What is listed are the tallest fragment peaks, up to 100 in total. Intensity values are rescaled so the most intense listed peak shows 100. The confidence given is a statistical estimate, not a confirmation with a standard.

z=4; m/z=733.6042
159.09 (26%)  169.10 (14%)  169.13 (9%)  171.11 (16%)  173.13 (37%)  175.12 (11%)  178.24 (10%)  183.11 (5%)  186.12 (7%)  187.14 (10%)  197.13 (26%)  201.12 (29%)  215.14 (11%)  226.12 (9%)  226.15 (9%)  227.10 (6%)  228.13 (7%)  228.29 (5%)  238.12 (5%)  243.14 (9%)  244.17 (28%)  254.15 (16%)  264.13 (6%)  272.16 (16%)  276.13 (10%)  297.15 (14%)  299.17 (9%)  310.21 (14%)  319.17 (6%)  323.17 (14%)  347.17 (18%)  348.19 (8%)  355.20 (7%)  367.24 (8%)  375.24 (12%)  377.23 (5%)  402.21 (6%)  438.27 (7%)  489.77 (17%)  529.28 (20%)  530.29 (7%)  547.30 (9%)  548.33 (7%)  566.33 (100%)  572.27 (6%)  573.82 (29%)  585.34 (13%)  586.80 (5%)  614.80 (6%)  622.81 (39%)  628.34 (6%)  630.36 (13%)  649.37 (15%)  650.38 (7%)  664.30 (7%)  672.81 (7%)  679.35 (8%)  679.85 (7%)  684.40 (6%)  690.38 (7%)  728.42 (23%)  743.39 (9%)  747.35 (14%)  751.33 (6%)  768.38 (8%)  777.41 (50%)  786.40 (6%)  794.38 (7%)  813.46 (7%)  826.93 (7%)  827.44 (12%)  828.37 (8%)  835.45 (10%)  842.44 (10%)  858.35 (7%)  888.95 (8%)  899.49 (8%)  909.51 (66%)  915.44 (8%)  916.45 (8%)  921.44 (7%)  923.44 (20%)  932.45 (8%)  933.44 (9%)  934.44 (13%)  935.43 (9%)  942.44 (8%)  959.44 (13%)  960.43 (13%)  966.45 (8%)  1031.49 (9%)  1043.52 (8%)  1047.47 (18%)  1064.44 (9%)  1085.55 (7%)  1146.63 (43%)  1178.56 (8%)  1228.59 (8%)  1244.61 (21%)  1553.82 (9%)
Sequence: VATLAEGKEWSLESSPAQNWT[+79.9663]PPQPK
Chance of being right: 0.90
Modified residues: phosphorylation on T21
Formula: C128H196N33O44P
Precursor mass error: +0.9 ppm
Explained intensity: 27%
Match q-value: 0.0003
Protein: ADP-ribosylation factor GTPase-activating protein 1 (Arfgap1, Q9EPJ9)
Taxon: Mus musculus
Residues the ladder does not order: V1-A2, L4-E9, L12-Q18, P22-Q24, P25-K26
Fragment matches: 159.09 -> W immonium, 171.11 -> b2, 226.15 -> y2-H2O, 244.17 -> y2, 254.15 -> b3-H2O, 272.16 -> b3, 297.15 -> internal PAQ, 323.17 -> internal PPQ, 355.20 -> y3-NH3, 367.24 -> b4-H2O, 438.27 -> b5-H2O, 566.33 -> y5, 586.80 -> b11²⁺, 649.37 -> y6-H3PO4, 747.35 -> y6, 835.45 -> y7-H3PO4, 899.49 -> b9, 933.44 -> y7, 934.44 -> b18-NH3²⁺, 1047.47 -> y8, 1085.55 -> b10

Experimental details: This one is from Mus musculus. enzyme=trypsin. Mass spectrometer: Orbitrap Fusion Lumos. Fragmentation method: HCD.